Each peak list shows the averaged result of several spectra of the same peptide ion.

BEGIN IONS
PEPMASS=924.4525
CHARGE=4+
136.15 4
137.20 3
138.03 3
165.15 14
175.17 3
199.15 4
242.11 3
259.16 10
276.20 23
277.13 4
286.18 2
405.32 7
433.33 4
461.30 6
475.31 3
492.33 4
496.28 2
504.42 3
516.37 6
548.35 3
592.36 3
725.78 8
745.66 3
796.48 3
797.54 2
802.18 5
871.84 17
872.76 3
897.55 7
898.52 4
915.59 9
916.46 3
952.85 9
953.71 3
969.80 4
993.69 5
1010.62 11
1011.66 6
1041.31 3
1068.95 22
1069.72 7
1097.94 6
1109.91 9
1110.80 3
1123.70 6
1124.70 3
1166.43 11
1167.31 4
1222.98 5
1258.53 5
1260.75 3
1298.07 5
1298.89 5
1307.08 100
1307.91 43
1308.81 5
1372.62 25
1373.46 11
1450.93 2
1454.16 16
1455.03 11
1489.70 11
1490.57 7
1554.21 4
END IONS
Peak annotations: 136.15 imm(Y), 175.17 y1, 259.16 b2-NH3, 276.20 b2, 405.32 b3, 475.31 b4-NH3, 492.33 b4, 504.42 y4, 796.48 y6, 871.84 y22+++, 897.55 y7, 898.52 y7 M+1, 915.59 y23+++, 952.85 y15++, 1010.62 y8, 1011.66 y8 M+1, 1068.95 y27+++, 1109.91 y18++, 1123.70 y9, 1124.70 y9 M+1, 1166.43 y19++, 1222.98 y20++, 1258.53 y21++, 1260.75 y10, 1307.08 y22++, 1372.62 y23++, 1454.16 y24++, 1489.70 y25++
Peptide call: FQESPEAYMPAIIAQDRDQLMHLLTYETVER
Est. probability: 0.99
Mods: none; Calculated mass: 3693.7807 Da; Intensity explained: 62%; Protein: Chorismate mutase 1, chloroplastic (CM1, B4FNK8); Residues: 220-250; Protein's organism: Zea mays; Residues whose order the peaks leave open: F1-Q2, P5-E6, A14-D16, R17-M21, Y26-E27, T28-E30

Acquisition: Source organism: Zea mays. The experiment used HCD for fragmentation. Fragment m/z values are accurate only to about 0.5.